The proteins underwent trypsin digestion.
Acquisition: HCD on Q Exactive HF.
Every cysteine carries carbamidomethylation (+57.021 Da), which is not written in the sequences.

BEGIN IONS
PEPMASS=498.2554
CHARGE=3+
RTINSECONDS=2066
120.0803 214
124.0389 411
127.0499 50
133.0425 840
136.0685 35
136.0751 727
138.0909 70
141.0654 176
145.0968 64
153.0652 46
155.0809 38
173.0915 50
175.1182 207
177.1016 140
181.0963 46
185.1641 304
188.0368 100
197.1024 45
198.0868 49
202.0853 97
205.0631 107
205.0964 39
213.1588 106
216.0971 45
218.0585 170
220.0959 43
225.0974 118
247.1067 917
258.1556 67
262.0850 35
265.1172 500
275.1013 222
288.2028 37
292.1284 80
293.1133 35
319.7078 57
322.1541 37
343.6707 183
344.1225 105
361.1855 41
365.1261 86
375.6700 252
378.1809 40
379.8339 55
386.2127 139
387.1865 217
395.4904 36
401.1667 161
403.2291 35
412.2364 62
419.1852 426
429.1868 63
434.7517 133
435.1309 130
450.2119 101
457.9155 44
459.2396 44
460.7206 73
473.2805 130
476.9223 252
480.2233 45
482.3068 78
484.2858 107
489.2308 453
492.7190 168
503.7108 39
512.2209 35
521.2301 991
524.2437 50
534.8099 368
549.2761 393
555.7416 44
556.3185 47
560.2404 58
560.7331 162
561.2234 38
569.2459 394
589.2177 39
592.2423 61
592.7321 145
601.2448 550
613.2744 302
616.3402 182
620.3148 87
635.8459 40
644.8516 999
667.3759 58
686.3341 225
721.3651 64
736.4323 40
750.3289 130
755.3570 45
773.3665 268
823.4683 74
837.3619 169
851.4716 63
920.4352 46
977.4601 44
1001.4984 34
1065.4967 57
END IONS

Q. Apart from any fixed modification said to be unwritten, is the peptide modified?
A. The answer is yes: oxidation on M2.

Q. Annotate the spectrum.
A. Y immonium = 136.0751, b2-CH4SO = 141.0654, y1 = 175.1182, b3-CH4SO = 198.0868, b2 = 205.0631, b3 = 262.0850, y5 2+ = 319.7078, y7 2+ = 434.7517, precursor-CH4SO 3+ = 476.9223, y4 = 482.3068, y8 2+ = 484.2858, y9 2+ = 534.8099, y10 2+ = 616.3402, y11-H2O 2+ = 635.8459, y11 2+ = 644.8516, y7-NH3 = 851.4716

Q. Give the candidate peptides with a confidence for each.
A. GM(ox)GYTVTERPIPR
Posterior probability: 99%

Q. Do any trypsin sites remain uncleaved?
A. None.

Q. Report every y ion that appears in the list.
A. y1, y4, y5, y7, y8, y9, y10 and y11.

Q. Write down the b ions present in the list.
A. b2 and b3.